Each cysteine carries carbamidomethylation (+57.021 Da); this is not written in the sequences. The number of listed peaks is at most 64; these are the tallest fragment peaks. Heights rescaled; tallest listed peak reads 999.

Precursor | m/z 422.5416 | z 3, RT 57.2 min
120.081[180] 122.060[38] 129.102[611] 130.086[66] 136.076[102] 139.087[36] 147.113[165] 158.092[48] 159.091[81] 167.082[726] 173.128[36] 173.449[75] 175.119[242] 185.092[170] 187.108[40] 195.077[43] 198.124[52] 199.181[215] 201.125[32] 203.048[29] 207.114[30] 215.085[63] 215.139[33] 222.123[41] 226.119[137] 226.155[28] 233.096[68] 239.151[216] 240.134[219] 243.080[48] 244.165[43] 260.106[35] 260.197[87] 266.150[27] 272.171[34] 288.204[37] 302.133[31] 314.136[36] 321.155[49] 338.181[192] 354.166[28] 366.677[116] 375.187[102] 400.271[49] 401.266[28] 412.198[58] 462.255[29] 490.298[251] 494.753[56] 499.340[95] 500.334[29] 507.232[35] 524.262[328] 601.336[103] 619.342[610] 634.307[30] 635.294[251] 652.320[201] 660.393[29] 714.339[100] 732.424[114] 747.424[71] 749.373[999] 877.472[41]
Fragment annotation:
mz,ion
175.119,y1 +R
338.181,y2 +Y
524.262,y3 +W
652.320,y4 +Q
749.373,y5 +P
375.187,y5++
877.472,y6 +K
158.092,y1-NH3
321.155,y2-NH3
507.232,y3-NH3
634.307,y4-H2O
635.294,y4-NH3
366.677,y5-NH3++
494.753,y7-NH3++
243.080,b2-H2O
233.096,a2
412.198,internal-PQW
136.076,imm. Y
159.091,imm. W
Candidate sequences: {"EMQKPQWYR": "99%"}
Mods: none
Molecular formula: C57H84N16O15S
Monoisotopic mass: 1264.6023 Da
Share of listed intensity explained: 37%
Cleavages seen: 6 of 8
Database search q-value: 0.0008
From protein: Serine/threonine-protein kinase mTOR (MTOR, P42345)
Position in protein: 227-235
Measured neutral mass: 1264.603 Da
Order not fixed by the main ion series: E1-Q3

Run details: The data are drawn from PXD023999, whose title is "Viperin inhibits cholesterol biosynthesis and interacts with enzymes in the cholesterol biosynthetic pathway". Derived from Homo sapiens. Experimental condition: strain: HEK293T; material: cells; genotype: 3x-FLAG-viperin overexpression; treatment: anti-FLAG pull-down; extract: anti-FLAG immunoprecipitation. The proteins had been digested by trypsin. Peptides were fragmented with HCD and the spectra were recorded on Orbitrap Fusion.